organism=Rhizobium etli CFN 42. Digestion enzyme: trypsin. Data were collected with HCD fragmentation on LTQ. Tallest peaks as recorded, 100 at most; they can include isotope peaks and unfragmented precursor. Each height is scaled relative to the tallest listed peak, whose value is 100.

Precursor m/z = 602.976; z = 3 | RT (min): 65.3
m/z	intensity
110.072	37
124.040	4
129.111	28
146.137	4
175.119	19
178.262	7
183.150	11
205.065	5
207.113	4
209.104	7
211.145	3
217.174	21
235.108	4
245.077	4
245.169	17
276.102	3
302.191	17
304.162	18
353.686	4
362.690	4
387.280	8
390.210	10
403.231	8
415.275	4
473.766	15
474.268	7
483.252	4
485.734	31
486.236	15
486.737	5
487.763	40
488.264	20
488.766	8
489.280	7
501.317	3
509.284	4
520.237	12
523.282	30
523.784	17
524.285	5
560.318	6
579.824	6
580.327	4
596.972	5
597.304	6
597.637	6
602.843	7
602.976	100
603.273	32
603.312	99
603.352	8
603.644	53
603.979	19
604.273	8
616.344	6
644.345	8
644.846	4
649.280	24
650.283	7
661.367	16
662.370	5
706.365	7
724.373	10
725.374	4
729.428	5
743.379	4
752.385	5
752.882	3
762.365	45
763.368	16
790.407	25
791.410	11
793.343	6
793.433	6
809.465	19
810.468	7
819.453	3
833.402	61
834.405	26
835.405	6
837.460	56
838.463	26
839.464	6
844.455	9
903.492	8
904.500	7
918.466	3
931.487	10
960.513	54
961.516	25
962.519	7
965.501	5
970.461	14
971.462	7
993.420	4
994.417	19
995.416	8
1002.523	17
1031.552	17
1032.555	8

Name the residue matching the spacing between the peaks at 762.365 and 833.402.
The residue matching the gap of 71.037 is alanine (A), residue mass 71.037.

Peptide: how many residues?
The peptide has 15 residues.

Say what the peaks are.
y1 175.119
y2 304.162
y4 520.237
y5 649.280
y6 762.365
y7 833.402
y8 970.461
y8++ 485.734
b6 724.373
b6++ 362.690
b7 837.460
b8++ 487.763
b9++ 523.282
b10++ 579.824
b11++ 644.345
b13++ 752.385
b6-H2O 706.365
b6-H2O++ 353.686
b7-H2O 819.453
b13-H2O++ 743.379
a7 809.465
precursor-H2O+++ 596.972
precursor-NH3+++ 597.304
precursor+++ 602.976
HA internal 209.104
imm(H) 110.072
y8++ iso1 486.236
y8++ iso2 486.737
b8++ iso1 488.264
b8++ iso2 488.766
b9++ iso1 523.784
b9++ iso2 524.285
b10++ iso1 580.327
precursor-NH3+++ iso1 597.637
precursor+++ iso1 603.312
precursor+++ iso2 603.644
precursor+++ iso3 603.979
b11++ iso1 644.846
y5 iso1 650.283
b6 iso1 725.374
b13++ iso1 752.882
y6 iso1 763.368
a7 iso1 810.468
y7 iso1 834.405
y7 iso2 835.405
b7 iso1 838.463
b7 iso2 839.464
y8 iso1 971.462

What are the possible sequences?
HRLESTIHAIESEER
Estimated probability: 0.99
Further peaks fit a co-eluting peptide: GM[+15.9949]ASDIEIQAR, 2+, precursor 603.79. Ions: b2 205.065, b3 276.102, y5 616.344, y6 729.428, y7 844.455, y8 931.487, y9 1002.523